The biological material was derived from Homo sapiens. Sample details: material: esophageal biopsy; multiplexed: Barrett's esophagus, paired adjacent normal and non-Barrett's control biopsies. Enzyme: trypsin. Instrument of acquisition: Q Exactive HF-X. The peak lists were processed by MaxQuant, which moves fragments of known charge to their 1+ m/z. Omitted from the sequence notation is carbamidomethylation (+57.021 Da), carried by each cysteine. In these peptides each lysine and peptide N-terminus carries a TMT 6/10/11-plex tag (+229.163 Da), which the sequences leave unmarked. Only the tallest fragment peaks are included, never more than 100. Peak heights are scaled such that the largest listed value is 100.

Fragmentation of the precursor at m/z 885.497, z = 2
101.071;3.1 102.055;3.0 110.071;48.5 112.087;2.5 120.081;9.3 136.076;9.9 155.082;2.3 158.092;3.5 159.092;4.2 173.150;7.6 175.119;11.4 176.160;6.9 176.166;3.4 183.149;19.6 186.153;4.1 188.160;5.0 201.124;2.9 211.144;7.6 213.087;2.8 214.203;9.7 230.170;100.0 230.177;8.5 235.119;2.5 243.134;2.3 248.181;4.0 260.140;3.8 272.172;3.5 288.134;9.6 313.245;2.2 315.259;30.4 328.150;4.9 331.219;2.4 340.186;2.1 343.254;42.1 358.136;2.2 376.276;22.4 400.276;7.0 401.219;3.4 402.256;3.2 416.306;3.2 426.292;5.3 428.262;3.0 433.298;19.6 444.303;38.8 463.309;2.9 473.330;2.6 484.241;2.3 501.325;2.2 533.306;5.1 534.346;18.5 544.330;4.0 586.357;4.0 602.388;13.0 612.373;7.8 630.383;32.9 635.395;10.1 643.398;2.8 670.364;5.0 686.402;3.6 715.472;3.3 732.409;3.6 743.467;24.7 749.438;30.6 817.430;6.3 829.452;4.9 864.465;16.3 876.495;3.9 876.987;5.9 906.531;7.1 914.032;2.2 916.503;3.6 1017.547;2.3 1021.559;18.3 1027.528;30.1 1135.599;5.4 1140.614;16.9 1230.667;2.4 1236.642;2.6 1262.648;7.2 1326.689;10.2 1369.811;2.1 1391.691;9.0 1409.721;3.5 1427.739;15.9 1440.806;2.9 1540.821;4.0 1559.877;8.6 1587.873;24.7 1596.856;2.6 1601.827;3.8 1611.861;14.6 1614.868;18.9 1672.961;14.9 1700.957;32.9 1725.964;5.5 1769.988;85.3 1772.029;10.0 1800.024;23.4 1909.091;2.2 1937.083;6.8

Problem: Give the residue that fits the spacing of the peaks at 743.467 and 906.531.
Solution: Subtraction gives 163.064, which matches the residue mass of tyrosine (Y) (163.063).

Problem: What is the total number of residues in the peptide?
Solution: 11 residues.

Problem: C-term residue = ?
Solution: Lysine, K.

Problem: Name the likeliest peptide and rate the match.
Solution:
  ITWLYDNTTGK (confidence 99%)

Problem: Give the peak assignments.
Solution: 376.276 -> y1; 433.298 -> y2; 534.346 -> y3; 635.395 -> y4; 749.438 -> y5; 864.465 -> y6; 1027.528 -> y7; 1140.614 -> y8; 1326.689 -> y9; 1427.739 -> y10; 343.254 -> b1; 444.303 -> b2; 630.383 -> b3; 743.467 -> b4; 906.531 -> b5; 1021.559 -> b6; 1135.599 -> b7; 1236.642 -> b8; 732.409 -> y5-NH3; 1409.721 -> y10-H2O; 426.292 -> b2-H2O; 612.373 -> b3-H2O; 315.259 -> a1; 416.306 -> a2; 602.388 -> a3; 715.472 -> a4; 876.495 -> prec-H2O++; 876.987 -> prec-NH3++; 1769.988 -> prec; 260.140 -> int(TW-CO); 288.134 -> int(TW); 401.219 -> int(TWL); 136.076 -> imm. Y; 159.092 -> imm. W; 230.170 -> whole tag